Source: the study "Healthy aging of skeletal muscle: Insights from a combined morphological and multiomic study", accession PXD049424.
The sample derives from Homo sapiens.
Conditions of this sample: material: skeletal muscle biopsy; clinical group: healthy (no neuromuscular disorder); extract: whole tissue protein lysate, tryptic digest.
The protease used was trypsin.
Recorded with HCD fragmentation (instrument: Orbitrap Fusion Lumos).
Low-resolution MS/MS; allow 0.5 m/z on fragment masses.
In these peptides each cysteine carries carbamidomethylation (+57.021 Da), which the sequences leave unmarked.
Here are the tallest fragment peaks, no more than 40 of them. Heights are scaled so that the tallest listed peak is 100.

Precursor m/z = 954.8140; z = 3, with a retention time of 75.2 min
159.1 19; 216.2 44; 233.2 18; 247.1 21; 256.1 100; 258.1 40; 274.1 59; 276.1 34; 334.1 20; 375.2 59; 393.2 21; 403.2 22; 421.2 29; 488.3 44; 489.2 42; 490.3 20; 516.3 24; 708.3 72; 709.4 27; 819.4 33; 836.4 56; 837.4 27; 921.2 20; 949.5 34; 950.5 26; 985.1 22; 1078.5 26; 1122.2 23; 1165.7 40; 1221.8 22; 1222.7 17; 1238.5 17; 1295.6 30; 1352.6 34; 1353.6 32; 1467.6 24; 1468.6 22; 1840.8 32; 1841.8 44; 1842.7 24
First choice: SSVFLSWSKPIYDGGCEIQGYIVEK, probability 90%
Matched intensity: 80% | Backbone bonds with an ion: 15 of 24 | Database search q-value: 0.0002 | Protein match: Titin (TTN, Q8WZ42) | Location: 23779-23803 | Residues whose order the peaks leave open: S1-V3, L5-S8, P10-Y12, G20-Y21, E24-K25
Matched peaks: 159.1 imm(W); 256.1 b3-H2O; 258.1 y2-H2O; 274.1 b3; 276.1 y2; 375.2 y3; 393.2 a4; 403.2 b4-H2O; 421.2 b4; 488.3 y4; 516.3 b5-H2O; 708.3 y6; 709.4 y6 M+1; 819.4 y7-NH3; 836.4 y7; 837.4 y7 M+1; 921.2 y16²⁺; 949.5 y8; 950.5 y8 M+1; 985.1 y17²⁺; 1078.5 y9; 1221.8 y21²⁺; 1238.5 y10; 1295.6 y11; 1352.6 y12; 1353.6 y12 M+1; 1467.6 y13; 1468.6 y13 M+1; 1840.8 y16; 1841.8 y16 M+1